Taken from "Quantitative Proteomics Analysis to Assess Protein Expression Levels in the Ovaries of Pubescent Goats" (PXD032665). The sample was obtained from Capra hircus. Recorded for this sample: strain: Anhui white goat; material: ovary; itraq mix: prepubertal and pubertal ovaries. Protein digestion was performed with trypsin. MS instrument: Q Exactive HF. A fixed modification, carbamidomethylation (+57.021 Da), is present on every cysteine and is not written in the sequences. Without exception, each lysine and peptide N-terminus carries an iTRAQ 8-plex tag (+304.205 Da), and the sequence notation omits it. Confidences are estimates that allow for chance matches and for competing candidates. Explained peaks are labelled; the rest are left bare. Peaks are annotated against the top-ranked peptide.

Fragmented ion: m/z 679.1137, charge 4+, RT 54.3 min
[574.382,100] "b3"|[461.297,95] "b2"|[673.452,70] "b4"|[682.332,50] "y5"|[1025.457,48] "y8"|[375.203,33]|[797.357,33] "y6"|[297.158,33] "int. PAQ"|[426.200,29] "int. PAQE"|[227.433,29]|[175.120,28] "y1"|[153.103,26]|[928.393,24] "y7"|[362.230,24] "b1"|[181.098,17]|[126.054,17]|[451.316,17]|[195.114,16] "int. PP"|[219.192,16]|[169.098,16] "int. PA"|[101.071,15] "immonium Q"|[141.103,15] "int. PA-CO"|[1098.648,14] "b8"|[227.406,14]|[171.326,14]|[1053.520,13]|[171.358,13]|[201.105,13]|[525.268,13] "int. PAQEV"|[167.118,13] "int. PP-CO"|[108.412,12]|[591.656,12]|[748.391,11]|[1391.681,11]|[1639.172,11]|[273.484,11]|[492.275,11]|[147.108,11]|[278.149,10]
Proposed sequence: GVIVPAQEVPPPTVPMDYSWAR
Confidence: highly likely, 90%
Modifications: only the fixed ones
Formula: C118[13C]7H193N30[15N]O34S
Error: +0.2 ppm
Cleavages seen: 10 of 21
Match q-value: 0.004
Protein match: ATP-citrate synthase (ACLY, A0A8C2R286)
Residues the ladder does not order: P5-E8, V9-V14, Y18-A21